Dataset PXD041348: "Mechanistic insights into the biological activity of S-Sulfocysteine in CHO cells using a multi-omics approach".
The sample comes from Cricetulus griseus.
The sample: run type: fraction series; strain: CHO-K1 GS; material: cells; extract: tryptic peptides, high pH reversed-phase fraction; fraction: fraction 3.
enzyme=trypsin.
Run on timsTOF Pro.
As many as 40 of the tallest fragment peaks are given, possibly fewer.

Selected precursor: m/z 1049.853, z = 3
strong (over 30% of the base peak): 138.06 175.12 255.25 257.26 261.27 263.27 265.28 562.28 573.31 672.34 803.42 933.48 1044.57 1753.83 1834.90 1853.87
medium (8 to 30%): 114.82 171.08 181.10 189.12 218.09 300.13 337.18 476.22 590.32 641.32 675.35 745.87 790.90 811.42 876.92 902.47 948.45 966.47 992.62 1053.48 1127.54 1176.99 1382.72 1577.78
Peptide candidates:
1) [+304.2071]-APSGGQELTSEFNMVLESYQLLC[+57.0215]NR: high, 90%
Formula: C129[13C]7H216N34[15N]2O45S2; Calculated mass: 3146.5337 Da; Share of listed intensity explained: 26%; Bonds covered: 7 of 24; Precursor neutral mass: 3146.537 Da
Peak identities: {"175.12": "y1", "562.28": "y4", "675.35": "y5", "803.42": "y6", "966.47": "y7", "1044.57": "b8", "1753.83": "b14", "1834.90": "b15-H2O"}